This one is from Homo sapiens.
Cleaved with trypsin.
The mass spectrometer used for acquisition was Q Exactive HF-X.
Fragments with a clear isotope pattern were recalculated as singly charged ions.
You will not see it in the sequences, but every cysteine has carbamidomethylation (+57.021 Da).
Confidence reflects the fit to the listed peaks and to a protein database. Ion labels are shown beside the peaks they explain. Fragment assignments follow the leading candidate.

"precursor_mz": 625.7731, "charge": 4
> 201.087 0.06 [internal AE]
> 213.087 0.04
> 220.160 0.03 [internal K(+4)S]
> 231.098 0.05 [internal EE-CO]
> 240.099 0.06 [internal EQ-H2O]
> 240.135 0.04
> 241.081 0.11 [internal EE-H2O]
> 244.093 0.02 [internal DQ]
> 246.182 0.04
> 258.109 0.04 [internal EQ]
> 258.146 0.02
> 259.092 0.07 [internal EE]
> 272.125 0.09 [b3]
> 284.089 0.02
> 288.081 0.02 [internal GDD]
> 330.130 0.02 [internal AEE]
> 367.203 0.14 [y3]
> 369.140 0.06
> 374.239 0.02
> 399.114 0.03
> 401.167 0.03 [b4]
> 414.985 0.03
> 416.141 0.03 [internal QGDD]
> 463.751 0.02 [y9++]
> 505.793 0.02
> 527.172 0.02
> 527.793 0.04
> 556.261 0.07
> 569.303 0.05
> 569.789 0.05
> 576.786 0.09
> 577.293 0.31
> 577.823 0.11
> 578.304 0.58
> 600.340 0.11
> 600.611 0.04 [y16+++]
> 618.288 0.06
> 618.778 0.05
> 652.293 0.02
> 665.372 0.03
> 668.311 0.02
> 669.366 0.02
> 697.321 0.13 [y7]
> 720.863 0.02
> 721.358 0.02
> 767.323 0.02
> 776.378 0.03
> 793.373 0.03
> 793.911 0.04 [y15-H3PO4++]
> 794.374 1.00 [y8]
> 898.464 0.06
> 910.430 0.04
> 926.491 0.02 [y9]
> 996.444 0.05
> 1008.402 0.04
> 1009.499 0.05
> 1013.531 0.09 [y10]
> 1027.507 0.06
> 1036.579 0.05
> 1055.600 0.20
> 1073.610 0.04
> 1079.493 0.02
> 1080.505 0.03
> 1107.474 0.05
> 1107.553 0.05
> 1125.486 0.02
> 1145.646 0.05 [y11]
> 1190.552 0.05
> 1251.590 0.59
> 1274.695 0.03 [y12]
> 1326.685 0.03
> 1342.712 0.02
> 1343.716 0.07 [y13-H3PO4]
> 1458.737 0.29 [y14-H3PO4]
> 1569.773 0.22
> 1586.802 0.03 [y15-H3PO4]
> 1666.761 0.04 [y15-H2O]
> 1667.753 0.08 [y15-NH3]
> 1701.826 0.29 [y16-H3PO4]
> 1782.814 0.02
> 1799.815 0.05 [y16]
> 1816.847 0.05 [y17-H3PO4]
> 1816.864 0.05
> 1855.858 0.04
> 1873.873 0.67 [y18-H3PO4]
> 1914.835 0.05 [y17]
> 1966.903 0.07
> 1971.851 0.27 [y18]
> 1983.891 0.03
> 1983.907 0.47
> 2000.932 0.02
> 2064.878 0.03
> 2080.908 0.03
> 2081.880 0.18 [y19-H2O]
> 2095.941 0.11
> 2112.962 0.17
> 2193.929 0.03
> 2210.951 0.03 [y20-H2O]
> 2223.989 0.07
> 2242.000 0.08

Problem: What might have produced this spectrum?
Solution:
1. AAEEQGDDQDS(ph)EK(+4)SK(+4)PAGSDGER(+6) | 0.99

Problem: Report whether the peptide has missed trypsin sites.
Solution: No missed sites.

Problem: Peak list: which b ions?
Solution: b3 and b4.